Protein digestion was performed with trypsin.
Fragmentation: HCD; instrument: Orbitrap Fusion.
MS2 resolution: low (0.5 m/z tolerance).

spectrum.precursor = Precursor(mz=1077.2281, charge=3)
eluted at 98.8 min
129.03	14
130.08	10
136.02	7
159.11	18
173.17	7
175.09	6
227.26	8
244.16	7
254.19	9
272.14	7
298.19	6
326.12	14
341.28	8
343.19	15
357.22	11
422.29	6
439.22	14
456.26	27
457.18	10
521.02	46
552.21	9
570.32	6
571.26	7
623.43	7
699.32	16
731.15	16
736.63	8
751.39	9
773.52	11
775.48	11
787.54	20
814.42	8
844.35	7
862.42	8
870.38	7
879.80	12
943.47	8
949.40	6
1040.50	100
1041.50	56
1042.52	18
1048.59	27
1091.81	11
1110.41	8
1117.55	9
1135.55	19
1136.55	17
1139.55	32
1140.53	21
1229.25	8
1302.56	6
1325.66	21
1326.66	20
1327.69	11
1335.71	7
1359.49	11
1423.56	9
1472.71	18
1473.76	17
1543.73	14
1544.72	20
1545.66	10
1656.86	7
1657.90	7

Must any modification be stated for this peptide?
The answer is no.

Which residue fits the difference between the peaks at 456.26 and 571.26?
The residue mass of aspartate (D) is 115.03, which matches the gap of 115.00.

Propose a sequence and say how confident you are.
ITGIKDFSWSPGGNIIAFWVPEDKDIPAR (99%)

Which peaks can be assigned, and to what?
159.11 [W immonium], 175.09 [y1], 244.16 [a3], 254.19 [b3-18], 272.14 [b3], 326.12 [y3-17], 343.19 [y3], 357.22 [a4], 439.22 [y4-17], 456.26 [y4], 457.18 [y4 isotope], 521.02 [y9^2+], 570.32 [y10^2+], 571.26 [y5], 699.32 [y6], 731.15 [b14^2+], 775.48 [b7], 787.54 [b15^2+], 814.42 [y7], 862.42 [b8], 870.38 [b17-18^2+], 879.80 [b17^2+], 943.47 [y8], 949.40 [y25^3+], 1040.50 [y9], 1041.50 [y9 isotope], 1091.81 [y20^2+], 1117.55 [b10-18], 1135.55 [b10], 1136.55 [b10 isotope], 1139.55 [y10], 1140.53 [y10 isotope], 1325.66 [y11], 1326.66 [y11 isotope], 1359.49 [y24^2+], 1423.56 [y25^2+], 1472.71 [y12], 1473.76 [y12 isotope], 1543.73 [y13], 1656.86 [y14], 1657.90 [y14 isotope]

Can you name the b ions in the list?
b3, b7, b8, b10, b14, b15 and b17.

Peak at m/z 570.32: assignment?
The signal at m/z 570.32 is annotated y10^2+: the last 10 residues (VPEDKDIPAR), charge 2+.

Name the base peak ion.
Peak at m/z 1040.50, assigned y9: the last 9 residues (PEDKDIPAR), charge 1+.